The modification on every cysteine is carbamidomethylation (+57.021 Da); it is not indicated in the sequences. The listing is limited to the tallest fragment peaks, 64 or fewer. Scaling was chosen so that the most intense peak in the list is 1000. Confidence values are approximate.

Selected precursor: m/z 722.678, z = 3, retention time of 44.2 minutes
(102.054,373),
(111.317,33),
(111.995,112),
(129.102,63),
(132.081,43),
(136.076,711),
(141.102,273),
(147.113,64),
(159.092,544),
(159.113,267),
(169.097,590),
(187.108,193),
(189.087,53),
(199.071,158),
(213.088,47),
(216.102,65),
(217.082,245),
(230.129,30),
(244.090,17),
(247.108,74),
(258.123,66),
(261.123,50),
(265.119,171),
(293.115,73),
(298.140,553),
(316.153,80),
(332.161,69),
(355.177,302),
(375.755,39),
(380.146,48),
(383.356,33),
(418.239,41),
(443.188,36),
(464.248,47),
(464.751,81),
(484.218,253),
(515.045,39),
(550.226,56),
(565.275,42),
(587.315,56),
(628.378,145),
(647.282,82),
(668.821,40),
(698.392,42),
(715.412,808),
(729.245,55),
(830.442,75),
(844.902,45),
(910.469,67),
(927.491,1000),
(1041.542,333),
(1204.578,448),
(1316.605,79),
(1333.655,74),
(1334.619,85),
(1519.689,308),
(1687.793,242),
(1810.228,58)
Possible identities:
1. VSEYPAWEYNPDSPIRDK - very high, 99%
Mods: none
Elemental formula: C98H140N24O32
Monoisotopic mass: 2165.0065 Da
Intensity explained: 87%
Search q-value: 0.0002
From protein: Cytosol non-specific dipeptidase (TPE_1481, S6A3Z7)
Neutral mass: 2165.012 Da
Peak annotations: imm. E 102.054; y1-18 129.102; imm. Y 136.076; y1 147.113; imm. W 159.092; a2 159.113; b2-18 169.097; b2 187.108; int(SE-28) 189.087; int(SE-18) 199.071; int(PD) 213.088; int(SE) 217.082; int(AW-28) 230.129; int(AW) 258.123; int(YP) 261.123; int(EY-28) 265.119; int(EY) 293.115; b3-18 298.140; b3 316.153; int(YPA) 332.161; int(PAW) 355.177; int(SEY) 380.146; y3 418.239; y8^2+ 464.248; int(PAWE) 484.218; y5 628.378; int(PAWEY) 647.282; y6-17 698.392; y6 715.412; y7 830.442; y8-17 910.469; y8 927.491; y9 1041.542; y10 1204.578; y11-17 1316.605; y11 1333.655; y12 1519.689; y14 1687.793

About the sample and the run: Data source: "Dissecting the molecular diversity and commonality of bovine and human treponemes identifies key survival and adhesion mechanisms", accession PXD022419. Comparative genomics of bovine digital dermatitis treponemes, human treponemes and a bovine gastrointestinal treponeme, supported by shotgun proteomics of the sequenced strains grown in routine culture. Proteomes were used to confirm expression of genes unique to bovine strains, such as the phosphate utilisation cluster and the mannuronic acid sugar pathway. Conditions of this sample: organism: Treponema pedis; material: cell pellet. Digest: trypsin. The instrument in this experiment was Q Exactive.